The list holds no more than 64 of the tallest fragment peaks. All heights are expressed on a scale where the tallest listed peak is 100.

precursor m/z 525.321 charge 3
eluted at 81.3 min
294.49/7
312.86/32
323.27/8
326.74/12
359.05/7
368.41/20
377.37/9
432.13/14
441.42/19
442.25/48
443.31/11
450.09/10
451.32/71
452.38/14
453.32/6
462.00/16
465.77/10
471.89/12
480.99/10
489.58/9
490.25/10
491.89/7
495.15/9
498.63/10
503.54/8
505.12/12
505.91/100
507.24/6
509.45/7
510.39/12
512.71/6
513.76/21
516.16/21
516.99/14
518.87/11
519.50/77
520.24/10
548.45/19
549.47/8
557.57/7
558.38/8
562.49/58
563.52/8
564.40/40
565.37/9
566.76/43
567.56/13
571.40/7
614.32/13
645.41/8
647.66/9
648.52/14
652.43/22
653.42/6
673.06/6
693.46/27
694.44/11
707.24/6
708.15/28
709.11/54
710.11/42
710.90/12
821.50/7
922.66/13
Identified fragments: y1 451.32, y2 564.40, y3 693.46, y4 821.50, y5 922.66, y5^2 462.00, y7^2 566.76, b1 442.25, b3 652.43, b3^2 326.74, b4^2 377.37, b5^2 441.42, b6^2 505.91, b7^2 562.49, y6-H2O^2 509.45, b4-H2O^2 368.41, precursor-H2O^3 519.50, b1 iso1 443.31, y1 iso1 452.38, y2 iso1 565.37, b3 iso1 653.42, y3 iso1 694.44
Peptide call: (tmtpro)-HPLTQELK(tmtpro) [very high]
From protein: Small ribosomal subunit protein bS6m (MRPS6, P82932)

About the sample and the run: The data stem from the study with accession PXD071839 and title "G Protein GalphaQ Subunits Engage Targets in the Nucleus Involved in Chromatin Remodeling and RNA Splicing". Taxon: Homo sapiens. Sample details: strain: HEK293A; material: cells; extract: streptavidin pulldown of biotinylated proteins; multiplexed conditions: Galphaq(Q209L)-TurboID, Galphaq(wild type)-TurboID, TurboID-CaaX control. Digest: trypsin. Which instrument and fragmentation? Orbitrap Fusion and CID. The fragment scans are low resolution (about ±0.5 m/z).